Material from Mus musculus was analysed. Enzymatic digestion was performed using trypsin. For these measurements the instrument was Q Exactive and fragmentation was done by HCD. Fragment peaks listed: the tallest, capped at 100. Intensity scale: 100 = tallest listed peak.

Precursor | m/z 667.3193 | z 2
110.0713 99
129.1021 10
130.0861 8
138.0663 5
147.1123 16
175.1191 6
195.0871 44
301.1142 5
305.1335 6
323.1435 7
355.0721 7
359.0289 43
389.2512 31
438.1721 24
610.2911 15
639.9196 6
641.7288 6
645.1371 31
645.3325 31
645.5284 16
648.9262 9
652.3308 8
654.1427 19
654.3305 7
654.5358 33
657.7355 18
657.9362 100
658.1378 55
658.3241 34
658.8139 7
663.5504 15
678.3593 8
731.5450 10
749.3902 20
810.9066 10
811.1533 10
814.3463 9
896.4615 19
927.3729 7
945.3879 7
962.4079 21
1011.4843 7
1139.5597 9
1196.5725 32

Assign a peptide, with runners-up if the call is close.
HGQDFAGTMK[GG]K
Confidence: 0.99

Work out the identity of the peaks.
* 110.0713 = imm. H
* 129.1021 = y1-H2O+
* 130.0861 = y1-NH3+
* 147.1123 = y1+
* 195.0871 = b2+
* 301.1142 = GQD internal
* 305.1335 = b3-H2O+
* 323.1435 = b3+
* 389.2512 = y2+
* 438.1721 = b4+
* 658.8139 = parent-NH3++
* 678.3593 = y5+
* 749.3902 = y6+
* 814.3463 = b8+
* 896.4615 = y7+
* 927.3729 = b9-H2O+
* 945.3879 = b9+
* 1011.4843 = y8+
* 1139.5597 = y9+
* 1196.5725 = y10+

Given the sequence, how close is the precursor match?
Against the calculated m/z of 667.3195, the error is -0.3 ppm.

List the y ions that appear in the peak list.
y1, y2, y5, y6, y7, y8, y9 and y10.

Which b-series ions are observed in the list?
b2, b3, b4, b8 and b9.

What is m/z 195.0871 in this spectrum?
The ion b2+ accounts for m/z 195.0871: the first 2 residues (HG), charge 1+.